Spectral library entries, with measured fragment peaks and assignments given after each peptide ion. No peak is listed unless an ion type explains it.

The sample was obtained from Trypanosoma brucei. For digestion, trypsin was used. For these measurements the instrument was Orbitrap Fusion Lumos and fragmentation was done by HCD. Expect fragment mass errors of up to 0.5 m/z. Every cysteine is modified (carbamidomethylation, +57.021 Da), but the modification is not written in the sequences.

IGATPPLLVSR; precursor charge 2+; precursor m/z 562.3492
143.13 / 0.07 = a2
158.08 / 0.06 = y1-NH3
171.15 / 0.41 = b2
175.12 / 0.21 = y1
242.21 / 0.21 = b3
245.15 / 0.05 = y2-NH3
262.23 / 0.06 = y2
315.25 / 0.05 = a4
325.24 / 0.10 = b4-H2O
342.86 / 0.33 = y6++
361.32 / 0.08 = y3
391.43 / 0.75 = y7++
474.26 / 0.11 = y4
587.46 / 0.10 = y5
684.53 / 0.50 = y6
685.50 / 0.18 = y6 isotope
781.58 / 1.00 = y7
782.57 / 0.46 = y7 isotope
882.57 / 0.11 = y8
883.60 / 0.06 = y8 isotope
953.65 / 0.08 = y9
1010.69 / 0.27 = y10
1011.72 / 0.15 = y10 isotope
Estimated confidence: 0.99

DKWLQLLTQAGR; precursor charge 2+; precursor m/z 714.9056
158.14 / 0.09 = y1-NH3
159.13 / 0.33 = W immonium
175.16 / 0.22 = y1
226.18 / 0.40 = b2-H2O
244.18 / 0.38 = b2
303.24 / 0.15 = y3
402.24 / 0.13 = a3
412.27 / 0.20 = b3-H2O
430.24 / 0.45 = b3
431.28 / 0.21 = y4
515.35 / 0.17 = a4 or y5-NH3
525.36 / 0.09 = b4-H2O
532.36 / 0.41 = y5
543.30 / 0.26 = b4
544.28 / 0.10 = b4 isotope
645.44 / 0.49 = y6
646.41 / 0.15 = y6 isotope
653.36 / 0.10 = b5-H2O
654.43 / 0.11 = b5-NH3
671.43 / 0.09 = b5
758.51 / 0.59 = y7
759.49 / 0.18 = y7 isotope
868.58 / 0.10 = y8-H2O
869.53 / 0.18 = y8-NH3 or a7
886.61 / 0.92 = y8
887.61 / 0.36 = y8 isotope
999.68 / 1.00 = y9
1000.69 / 0.44 = y9 isotope
1185.76 / 0.55 = y10
1186.79 / 0.33 = y10 isotope
Estimated confidence: 0.99

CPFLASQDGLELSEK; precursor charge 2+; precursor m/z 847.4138
147.15 / 0.30 = y1
230.16 / 0.25 = a2
240.19 / 0.16 = b2-H2O
258.19 / 0.31 = b2
345.26 / 0.29 = y3-H2O
363.28 / 0.24 = y3
387.22 / 0.13 = b3-H2O
405.21 / 1.00 = b3
406.22 / 0.26 = b3 isotope
458.29 / 0.15 = y4-H2O
476.32 / 0.29 = y4
490.38 / 0.18 = a4
518.32 / 0.22 = b4
589.35 / 0.23 = b5
605.37 / 0.23 = y5
701.46 / 0.15 = y6-NH3
775.56 / 0.29 = y7
776.58 / 0.16 = y7 isotope
838.68 / 0.14 = p-H2O++
890.54 / 0.18 = y8
1105.65 / 0.52 = y10
1106.66 / 0.29 = y10 isotope
1176.65 / 0.53 = y11
1177.65 / 0.35 = y11 isotope
1289.75 / 0.17 = y12
1290.78 / 0.17 = y12 isotope
1436.80 / 0.13 = y13
Estimated confidence: 0.99